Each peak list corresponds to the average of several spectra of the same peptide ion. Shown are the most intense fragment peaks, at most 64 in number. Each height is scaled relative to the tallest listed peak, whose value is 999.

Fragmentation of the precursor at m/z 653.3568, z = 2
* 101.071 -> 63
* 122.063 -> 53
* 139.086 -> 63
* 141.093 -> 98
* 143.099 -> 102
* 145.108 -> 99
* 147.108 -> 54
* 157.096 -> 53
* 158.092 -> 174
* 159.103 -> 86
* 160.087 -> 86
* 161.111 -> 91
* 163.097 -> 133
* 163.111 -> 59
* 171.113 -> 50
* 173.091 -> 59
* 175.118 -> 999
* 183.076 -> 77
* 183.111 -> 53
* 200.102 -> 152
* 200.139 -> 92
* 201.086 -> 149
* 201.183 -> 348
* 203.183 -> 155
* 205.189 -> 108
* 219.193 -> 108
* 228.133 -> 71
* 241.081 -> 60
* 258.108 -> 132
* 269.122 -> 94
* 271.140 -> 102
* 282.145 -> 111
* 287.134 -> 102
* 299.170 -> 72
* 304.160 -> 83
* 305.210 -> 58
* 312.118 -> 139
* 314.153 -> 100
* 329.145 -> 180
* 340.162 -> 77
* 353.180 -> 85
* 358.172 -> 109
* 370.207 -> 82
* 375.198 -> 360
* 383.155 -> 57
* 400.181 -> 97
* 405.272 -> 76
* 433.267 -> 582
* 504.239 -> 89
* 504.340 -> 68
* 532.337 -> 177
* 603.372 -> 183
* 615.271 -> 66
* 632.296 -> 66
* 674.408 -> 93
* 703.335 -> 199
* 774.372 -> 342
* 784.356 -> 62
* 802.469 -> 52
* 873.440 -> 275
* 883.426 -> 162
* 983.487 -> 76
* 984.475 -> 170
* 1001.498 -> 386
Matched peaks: y1 +R 175.118, y2 +E 304.160, y3 +A 375.198, y4 +E 504.239, y5 +Q 632.296, y6 +A 703.335, y7 +A 774.372, y8 +V 873.440, b1 +[iTRAQ8plex]-Q 433.267, b2 +V 532.337, b3 +A 603.372, b4 +A 674.408, b5 +Q 802.469, y1-NH3 158.092, y2-NH3 287.134, y3-NH3 358.172, y5-NH3 615.271, a1 405.272, a2 504.340, int VA 171.113, int EA-CO 173.091, int EA-H2O 183.076, int AQ 200.102, int EA 201.086, int QE 258.108, int AAQ 271.140, int AQE 329.145, int VAAQ 370.207, int AAQE 400.181, imm Q 101.071, cleaved tag 305.210
Best hit: [iTRAQ8plex]-QVAAQEAER - very high
PTMs: an iTRAQ 8-plex tag on the N-terminus | Formula: C47[13C]7H92N17[15N]O19 | Theoretical neutral mass: 1304.6991 Da | Matched intensity: 60% | Bonds covered: 8 of 8 | Stretches of unproven order: none

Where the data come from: The biological source of the sample is Arabidopsis thaliana. Fragment ions were generated by HCD.